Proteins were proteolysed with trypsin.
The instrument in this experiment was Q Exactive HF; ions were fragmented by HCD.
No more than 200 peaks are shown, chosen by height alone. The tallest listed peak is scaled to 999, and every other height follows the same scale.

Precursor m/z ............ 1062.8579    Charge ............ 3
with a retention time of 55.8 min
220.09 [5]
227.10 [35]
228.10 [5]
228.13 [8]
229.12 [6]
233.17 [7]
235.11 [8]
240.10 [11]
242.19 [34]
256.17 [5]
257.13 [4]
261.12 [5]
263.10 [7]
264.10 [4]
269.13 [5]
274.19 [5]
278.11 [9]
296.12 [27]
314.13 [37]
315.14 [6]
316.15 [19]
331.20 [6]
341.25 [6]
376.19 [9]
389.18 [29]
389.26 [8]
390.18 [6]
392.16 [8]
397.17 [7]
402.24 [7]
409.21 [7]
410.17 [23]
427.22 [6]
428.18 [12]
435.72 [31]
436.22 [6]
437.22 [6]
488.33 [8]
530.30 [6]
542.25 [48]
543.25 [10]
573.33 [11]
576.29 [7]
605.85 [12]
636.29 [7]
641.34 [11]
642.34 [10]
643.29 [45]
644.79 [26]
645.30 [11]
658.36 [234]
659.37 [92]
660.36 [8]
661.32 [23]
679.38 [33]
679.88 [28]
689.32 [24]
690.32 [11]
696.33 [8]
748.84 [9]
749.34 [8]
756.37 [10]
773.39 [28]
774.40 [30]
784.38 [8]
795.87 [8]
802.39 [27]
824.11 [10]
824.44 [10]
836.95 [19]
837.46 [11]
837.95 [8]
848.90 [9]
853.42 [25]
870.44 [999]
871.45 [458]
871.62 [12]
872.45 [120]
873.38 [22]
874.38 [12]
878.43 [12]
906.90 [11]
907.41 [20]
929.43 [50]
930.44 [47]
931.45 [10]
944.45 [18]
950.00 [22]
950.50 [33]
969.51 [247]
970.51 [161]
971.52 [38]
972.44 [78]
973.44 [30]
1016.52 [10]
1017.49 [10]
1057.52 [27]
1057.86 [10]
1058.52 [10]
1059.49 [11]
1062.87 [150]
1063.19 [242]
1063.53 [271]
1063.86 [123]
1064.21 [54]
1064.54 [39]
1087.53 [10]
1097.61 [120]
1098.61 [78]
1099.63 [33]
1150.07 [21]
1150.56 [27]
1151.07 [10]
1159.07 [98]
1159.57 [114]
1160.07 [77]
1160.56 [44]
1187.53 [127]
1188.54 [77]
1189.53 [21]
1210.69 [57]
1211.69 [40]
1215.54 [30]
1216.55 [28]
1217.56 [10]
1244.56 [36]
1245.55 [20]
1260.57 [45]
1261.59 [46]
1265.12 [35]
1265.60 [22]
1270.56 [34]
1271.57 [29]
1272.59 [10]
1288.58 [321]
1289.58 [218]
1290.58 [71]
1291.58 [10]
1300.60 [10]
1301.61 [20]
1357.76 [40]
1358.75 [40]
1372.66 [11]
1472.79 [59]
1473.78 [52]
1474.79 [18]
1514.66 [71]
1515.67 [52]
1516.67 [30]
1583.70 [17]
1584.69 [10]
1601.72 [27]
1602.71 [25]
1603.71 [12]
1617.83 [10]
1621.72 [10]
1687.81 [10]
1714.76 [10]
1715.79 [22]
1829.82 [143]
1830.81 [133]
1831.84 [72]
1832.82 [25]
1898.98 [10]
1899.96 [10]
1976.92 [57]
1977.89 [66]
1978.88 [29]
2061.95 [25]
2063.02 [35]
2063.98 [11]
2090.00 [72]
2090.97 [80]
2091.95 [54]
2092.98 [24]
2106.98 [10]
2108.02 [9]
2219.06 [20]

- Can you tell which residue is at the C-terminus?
  Arginine, symbol R.

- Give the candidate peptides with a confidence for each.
  [-17.0265]-QQSTSSDRVSQTPESLDFLKVPDQGAAGVR
Probability: 0.99
Competing matches: none

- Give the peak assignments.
  y9 (870.44), y9 13C (871.45), b12 (1288.58), y10 (969.51), y7 (658.36), b12 13C (1289.58), y10 13C (970.51), precursor 3+ (1062.87), b17 (1829.82), b17 13C (1830.81), b11 (1187.53), y9 13C2 (872.45), y11 (1097.61), b21 2+ 13C (1159.57), b21 2+ (1159.07), y7 13C (659.37), b9 (972.44), y11 13C (1098.61), b11 13C (1188.54), b21 2+ 13C2 (1160.07), b19 (2090.00), b14 (1514.66), b12 13C2 (1290.58), y14 (1472.79), y12 (1210.69), b18 (1976.92), b14 13C (1515.67), y14 13C (1473.78), int. PESLD (542.25), b21 2+ 13C3 (1160.56), y12 13C (1211.69), y13 (1357.76), y10 13C2 (971.52), int. PES (314.13), int. PE (227.10), b23 2+ (1265.12), b12-H2O (1270.56), int. LK (242.19), y13 2+ (679.38), y18 2+ 13C (950.50), y9 2+ (435.72), b9 13C (973.44), b14 13C2 (1516.67), b12-H2O 13C (1271.57), y13 2+ 13C (679.88), y8 (773.39), b21-NH3 2+ (1150.56), b15 (1601.72), int. PES-H2O (296.12), b12 2+ (644.79), y9-NH3 (853.42), int. PESLDF (689.32), b4-H2O (410.17), y18 2+ (950.00), b8 (873.38), b21-H2O 2+ (1150.07), b17-NH3 2+ 13C (907.41), y16 2+ (836.95), int. SLD (316.15), a9 (944.45), y14 13C2 (1474.79), b15-H2O (1583.70), y12 2+ (605.85), b4 (428.18), b8 13C (874.38), y7-NH3 (641.34), b2 (240.10), b10 (1059.49), b12 2+ 13C (645.30), y16 2+ 13C (837.46), b17-NH3 2+ (906.90), int. PESLDF 13C (690.32), b16 (1714.76), y18 (1898.98), b12 13C3 (1291.58), b21-NH3 2+ 13C (1151.07), b15-H2O 13C (1584.69), int. PESLD 13C (543.25), y8-NH3 (756.37), b16-H2O 2+ (848.90), int. LDF (376.19), b14-H2O 2+ (748.84), int. FLKV (488.33), int. AGV (228.13), int. FLK (389.26), int. DF-CO (235.11), b14-H2O 2+ 13C (749.34), int. DF (263.10), y4 (402.24), b12-NH3 2+ (636.29), int. PESL (427.22), int. LKV (341.25), y3 (331.20), int. PES 13C (315.14), int. LD (229.12), y6 (530.30), y9 2+ 13C (436.22), y2 (274.19), int. PE 13C (228.10), int. QGA (257.13)